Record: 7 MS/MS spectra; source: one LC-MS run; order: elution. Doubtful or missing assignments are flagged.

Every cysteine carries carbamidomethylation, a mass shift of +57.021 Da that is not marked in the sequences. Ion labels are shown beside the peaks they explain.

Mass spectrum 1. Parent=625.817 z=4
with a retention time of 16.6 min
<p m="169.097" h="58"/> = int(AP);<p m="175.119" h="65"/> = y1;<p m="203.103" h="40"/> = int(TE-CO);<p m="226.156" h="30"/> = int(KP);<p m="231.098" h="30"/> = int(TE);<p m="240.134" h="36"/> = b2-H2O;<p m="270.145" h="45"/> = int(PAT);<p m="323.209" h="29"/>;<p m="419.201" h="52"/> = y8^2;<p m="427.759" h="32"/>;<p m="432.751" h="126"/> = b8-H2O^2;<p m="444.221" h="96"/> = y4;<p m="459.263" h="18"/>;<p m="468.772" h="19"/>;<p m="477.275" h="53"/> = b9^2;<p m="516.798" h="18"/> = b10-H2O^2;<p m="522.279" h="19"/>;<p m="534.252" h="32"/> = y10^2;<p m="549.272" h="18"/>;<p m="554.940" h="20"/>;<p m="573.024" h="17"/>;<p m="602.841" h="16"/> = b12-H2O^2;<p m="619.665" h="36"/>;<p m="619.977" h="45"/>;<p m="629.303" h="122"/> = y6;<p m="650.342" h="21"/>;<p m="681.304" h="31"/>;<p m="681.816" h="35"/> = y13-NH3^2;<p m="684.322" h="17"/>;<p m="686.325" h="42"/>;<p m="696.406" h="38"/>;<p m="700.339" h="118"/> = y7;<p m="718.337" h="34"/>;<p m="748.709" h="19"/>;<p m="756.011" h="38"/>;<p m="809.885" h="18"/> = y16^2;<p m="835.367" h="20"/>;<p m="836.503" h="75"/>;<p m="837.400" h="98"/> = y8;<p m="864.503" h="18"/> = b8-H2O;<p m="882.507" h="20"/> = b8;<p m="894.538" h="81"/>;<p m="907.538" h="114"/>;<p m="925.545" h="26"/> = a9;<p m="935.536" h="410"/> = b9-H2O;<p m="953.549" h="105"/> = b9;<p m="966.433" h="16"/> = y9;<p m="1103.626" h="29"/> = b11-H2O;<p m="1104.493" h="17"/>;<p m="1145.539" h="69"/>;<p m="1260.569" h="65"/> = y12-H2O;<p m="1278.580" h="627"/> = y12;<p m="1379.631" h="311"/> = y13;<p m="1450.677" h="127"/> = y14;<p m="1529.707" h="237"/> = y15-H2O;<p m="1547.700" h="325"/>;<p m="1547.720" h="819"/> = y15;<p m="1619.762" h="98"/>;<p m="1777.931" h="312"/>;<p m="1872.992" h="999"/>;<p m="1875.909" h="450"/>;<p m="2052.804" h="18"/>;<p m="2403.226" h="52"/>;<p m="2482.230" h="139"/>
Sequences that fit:
* EKKKPDGVAPATPNTEHAGQPGDR 0.99
Formula: C105H170N34O37; Precursor neutral mass: 2499.239 Da; Order not fixed by the main ion series: E1-V8, P13-N14, G19-Q20, P21-D23

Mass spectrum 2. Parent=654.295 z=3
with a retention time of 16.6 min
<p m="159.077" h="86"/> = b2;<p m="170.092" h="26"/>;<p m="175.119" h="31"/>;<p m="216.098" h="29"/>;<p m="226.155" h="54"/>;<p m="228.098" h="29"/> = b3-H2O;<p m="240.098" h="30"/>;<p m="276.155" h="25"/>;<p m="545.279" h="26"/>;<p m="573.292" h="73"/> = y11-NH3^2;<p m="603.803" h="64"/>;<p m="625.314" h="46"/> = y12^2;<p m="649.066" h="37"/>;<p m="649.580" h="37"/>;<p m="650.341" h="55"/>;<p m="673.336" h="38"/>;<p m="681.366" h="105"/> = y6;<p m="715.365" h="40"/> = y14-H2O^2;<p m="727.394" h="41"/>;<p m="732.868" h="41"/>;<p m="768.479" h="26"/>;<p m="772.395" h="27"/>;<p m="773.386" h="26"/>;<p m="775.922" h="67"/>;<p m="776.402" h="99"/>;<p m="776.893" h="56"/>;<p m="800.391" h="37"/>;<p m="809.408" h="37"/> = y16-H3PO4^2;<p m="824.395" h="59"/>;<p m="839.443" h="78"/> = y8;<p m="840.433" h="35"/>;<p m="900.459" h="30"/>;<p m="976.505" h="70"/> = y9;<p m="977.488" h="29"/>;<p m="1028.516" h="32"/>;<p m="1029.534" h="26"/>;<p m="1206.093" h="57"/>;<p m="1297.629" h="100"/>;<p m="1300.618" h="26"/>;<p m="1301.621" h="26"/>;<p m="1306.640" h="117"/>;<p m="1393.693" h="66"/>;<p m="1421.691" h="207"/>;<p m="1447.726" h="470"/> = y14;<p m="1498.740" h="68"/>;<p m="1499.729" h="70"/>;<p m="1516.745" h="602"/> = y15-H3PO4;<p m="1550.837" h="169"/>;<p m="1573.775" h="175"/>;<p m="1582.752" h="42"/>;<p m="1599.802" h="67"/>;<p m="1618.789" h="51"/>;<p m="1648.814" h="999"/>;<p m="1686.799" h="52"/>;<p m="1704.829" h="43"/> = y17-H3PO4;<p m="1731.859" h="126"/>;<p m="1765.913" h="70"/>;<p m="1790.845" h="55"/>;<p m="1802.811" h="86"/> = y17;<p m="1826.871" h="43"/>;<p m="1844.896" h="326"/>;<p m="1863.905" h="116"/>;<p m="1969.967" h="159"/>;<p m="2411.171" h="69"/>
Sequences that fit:
* SASTS[+79.9663]PTSSVHGTPTHQAK 0.35
* SASTSPT[+79.9663]SSVHGTPTHQAK 0.30
* SAST[+79.9663]SPTSSVHGTPTHQAK 0.05
* SASTSPTSS[+79.9663]VHGTPTHQAK 0.05
Same sequence; the site is what is uncertain.
Precursor neutral mass: 1959.863 Da

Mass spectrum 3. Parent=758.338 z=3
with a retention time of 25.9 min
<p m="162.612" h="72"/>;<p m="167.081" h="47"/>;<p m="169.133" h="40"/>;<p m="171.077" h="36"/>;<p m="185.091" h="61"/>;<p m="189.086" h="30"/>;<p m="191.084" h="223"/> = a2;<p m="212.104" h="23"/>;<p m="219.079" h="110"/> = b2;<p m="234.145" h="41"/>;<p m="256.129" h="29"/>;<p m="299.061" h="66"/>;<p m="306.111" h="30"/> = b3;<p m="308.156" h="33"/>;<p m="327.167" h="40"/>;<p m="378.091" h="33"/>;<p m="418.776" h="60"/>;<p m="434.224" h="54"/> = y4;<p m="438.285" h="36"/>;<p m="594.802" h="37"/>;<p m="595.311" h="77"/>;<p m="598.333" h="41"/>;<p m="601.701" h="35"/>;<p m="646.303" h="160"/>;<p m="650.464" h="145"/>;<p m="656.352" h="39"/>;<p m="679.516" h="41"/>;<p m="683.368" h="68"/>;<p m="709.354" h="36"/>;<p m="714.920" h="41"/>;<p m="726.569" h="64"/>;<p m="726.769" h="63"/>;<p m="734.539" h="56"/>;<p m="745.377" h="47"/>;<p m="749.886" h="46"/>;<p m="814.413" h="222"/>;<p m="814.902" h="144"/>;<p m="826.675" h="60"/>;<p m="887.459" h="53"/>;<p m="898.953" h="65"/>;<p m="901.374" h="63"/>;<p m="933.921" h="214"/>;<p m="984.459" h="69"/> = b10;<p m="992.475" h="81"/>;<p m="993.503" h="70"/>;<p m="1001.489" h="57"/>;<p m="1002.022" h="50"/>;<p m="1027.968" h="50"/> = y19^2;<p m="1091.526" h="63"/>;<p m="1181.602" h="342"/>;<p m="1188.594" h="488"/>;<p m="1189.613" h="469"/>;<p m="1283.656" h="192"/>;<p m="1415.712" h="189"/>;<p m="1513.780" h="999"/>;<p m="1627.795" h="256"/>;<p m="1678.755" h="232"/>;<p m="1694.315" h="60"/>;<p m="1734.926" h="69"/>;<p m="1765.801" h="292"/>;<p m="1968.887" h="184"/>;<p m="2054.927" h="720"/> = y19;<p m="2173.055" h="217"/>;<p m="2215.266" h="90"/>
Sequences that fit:
* SMSHQAAIASQRFEGS[+79.9663]ASAEK 0.65
* SMSHQAAIAS[+79.9663]QRFEGSASAEK 0.20
Same sequence; the site is what is uncertain.
Precursor neutral mass: 2271.992 Da

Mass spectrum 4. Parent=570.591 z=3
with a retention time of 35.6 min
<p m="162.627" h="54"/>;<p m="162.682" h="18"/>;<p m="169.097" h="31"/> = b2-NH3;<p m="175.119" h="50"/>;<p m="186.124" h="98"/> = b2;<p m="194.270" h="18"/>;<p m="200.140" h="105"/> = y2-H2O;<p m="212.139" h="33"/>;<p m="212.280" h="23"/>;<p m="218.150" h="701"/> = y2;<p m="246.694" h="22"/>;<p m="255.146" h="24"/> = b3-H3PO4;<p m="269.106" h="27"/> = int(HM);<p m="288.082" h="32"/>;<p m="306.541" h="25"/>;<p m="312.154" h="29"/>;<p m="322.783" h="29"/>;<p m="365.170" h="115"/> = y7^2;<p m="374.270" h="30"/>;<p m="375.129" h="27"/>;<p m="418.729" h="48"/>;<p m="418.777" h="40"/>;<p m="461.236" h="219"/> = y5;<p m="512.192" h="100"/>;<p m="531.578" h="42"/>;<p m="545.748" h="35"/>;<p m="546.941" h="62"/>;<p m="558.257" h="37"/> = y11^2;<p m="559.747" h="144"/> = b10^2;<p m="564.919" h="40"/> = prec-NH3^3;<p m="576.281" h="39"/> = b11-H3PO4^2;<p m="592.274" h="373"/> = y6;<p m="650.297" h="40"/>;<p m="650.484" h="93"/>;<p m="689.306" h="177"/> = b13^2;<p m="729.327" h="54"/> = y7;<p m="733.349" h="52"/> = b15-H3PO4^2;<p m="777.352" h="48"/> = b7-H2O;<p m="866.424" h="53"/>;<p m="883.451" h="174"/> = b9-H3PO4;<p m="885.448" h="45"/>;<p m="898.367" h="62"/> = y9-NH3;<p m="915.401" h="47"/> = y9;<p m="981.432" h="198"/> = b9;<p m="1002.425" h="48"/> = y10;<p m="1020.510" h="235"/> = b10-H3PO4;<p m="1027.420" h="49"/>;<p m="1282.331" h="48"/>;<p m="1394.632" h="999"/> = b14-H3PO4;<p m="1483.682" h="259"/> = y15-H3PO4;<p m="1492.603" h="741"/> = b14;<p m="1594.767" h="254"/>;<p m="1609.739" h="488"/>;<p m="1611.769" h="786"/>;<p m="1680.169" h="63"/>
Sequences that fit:
* KGS[+79.9663]LELSADHMGADAK 0.99
Formula: C67H113N20O28PS; Precursor neutral mass: 1708.751 Da; Order not fixed by the main ion series: K1-G2, S3-E5, A8-D9, G12-A13, A15-K16

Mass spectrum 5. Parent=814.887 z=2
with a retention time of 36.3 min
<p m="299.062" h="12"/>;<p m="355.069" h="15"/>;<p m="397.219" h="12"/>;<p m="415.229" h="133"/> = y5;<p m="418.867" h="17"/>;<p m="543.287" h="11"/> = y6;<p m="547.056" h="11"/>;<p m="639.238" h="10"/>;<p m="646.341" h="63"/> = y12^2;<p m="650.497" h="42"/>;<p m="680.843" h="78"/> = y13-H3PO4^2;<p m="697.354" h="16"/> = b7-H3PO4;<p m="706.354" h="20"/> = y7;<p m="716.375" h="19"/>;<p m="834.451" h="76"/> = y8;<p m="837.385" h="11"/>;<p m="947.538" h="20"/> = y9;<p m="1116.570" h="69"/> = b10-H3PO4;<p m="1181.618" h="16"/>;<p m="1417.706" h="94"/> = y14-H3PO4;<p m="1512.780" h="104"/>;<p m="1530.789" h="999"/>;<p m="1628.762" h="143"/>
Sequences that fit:
* IGS[+79.9663]TENIKYQPGGGK 0.90
* IGST[+79.9663]ENIKYQPGGGK 0.05
Same sequence; the site is what is uncertain.
Formula: C67H110N19O26P; Precursor neutral mass: 1627.759 Da; Order not fixed by the main ion series: I1-S3, T4-N6, P11-K15

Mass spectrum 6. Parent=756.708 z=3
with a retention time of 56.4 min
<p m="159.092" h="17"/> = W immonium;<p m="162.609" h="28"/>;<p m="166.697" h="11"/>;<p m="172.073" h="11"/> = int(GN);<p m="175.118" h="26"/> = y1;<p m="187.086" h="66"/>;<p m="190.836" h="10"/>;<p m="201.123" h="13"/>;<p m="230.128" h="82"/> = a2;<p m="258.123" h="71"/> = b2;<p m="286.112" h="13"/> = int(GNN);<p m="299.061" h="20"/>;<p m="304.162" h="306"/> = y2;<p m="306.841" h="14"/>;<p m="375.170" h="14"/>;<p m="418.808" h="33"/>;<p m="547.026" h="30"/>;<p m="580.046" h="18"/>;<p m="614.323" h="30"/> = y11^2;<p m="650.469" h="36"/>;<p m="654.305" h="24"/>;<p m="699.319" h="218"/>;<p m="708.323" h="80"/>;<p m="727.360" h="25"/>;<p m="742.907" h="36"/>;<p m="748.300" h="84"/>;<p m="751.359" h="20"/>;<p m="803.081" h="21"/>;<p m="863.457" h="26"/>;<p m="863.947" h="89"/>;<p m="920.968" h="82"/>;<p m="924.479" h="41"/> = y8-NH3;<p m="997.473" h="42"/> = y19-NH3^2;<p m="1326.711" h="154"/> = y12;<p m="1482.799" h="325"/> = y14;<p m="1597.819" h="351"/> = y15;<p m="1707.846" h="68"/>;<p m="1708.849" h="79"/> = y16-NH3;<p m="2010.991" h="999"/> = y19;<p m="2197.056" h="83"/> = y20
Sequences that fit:
* AWGNNQDGVVASQPARVVDER 0.90
Formula: C95H150N32O33; Precursor neutral mass: 2267.102 Da; Order not fixed by the main ion series: G3-Q6, G8-V9, A11-D19

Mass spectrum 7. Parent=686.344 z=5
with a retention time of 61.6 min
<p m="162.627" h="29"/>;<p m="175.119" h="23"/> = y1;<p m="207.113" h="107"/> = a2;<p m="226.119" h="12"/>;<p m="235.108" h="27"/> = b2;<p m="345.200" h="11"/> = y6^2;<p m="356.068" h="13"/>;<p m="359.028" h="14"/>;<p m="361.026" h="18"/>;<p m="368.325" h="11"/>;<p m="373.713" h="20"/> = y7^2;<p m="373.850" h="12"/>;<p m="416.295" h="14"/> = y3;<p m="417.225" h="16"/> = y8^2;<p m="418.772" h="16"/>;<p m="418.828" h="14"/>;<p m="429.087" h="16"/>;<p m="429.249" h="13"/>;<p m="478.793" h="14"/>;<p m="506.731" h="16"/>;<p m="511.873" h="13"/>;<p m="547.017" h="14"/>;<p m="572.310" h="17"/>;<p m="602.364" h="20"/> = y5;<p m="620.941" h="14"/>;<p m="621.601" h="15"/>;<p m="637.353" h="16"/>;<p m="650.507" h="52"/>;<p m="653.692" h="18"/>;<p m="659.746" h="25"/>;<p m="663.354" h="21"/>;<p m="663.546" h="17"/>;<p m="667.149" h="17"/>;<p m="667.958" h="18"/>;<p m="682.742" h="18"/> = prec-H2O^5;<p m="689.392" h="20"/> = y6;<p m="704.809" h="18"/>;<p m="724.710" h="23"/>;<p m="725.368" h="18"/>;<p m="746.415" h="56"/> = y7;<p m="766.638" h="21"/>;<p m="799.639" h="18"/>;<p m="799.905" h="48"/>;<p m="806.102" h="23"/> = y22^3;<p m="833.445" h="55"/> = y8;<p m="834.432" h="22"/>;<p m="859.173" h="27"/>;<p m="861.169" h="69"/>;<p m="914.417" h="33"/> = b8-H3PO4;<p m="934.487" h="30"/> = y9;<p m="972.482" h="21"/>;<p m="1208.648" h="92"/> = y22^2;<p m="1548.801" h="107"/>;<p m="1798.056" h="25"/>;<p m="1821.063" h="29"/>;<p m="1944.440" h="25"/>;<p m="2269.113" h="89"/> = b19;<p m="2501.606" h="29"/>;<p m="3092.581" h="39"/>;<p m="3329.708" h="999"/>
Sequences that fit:
* SFMERPPS[+79.9663]PDRPSLPLRPQPQTSGSGEIKR 0.85
Formula: C144H236N45O48PS; Precursor neutral mass: 3426.684 Da; Order not fixed by the main ion series: S1-F2, M3-S8, P9-Q19, P20-Q21, G26-E27, I28-K29

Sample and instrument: Taxonomy: Carassius carassius. Experimental condition: material: brain; extract: phosphopeptides (TiO2 enrichment). Protease: trypsin. The mass spectrometer used for acquisition was Q Exactive.